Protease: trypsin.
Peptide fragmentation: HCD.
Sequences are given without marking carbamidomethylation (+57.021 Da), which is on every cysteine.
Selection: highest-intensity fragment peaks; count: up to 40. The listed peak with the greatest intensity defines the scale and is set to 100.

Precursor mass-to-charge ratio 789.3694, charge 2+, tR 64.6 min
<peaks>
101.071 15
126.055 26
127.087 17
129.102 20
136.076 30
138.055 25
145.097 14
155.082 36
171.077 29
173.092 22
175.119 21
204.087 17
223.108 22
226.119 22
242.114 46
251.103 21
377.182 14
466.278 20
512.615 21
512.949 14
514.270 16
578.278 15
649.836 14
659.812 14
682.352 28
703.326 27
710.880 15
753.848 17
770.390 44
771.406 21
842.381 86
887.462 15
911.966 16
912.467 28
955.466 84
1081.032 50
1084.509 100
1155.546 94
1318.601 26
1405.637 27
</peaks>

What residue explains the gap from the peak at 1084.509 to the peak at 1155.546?
That is a gap of 71.037, so it matches alanine (A) (residue mass 71.037).

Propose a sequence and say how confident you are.
1. ATSYAELCSEYRK (99%)

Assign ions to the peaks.
  466.278 y3
  682.352 y5
  842.381 y6
  955.466 y7
  1084.509 y8
  1155.546 y9
  578.278 y9^2
  1318.601 y10
  659.812 y10^2
  1405.637 y11
  703.326 y11^2
  753.848 y12^2
  173.092 b2
  129.102 y1-H2O
  155.082 b2-H2O
  242.114 b3-H2O
  145.097 a2
  223.108 internal SY-CO
  251.103 internal SY
  136.076 imm Y

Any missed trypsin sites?
1, C-terminal to R12.

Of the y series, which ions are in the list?
y3, y5, y6, y7, y8, y9, y10, y11 and y12.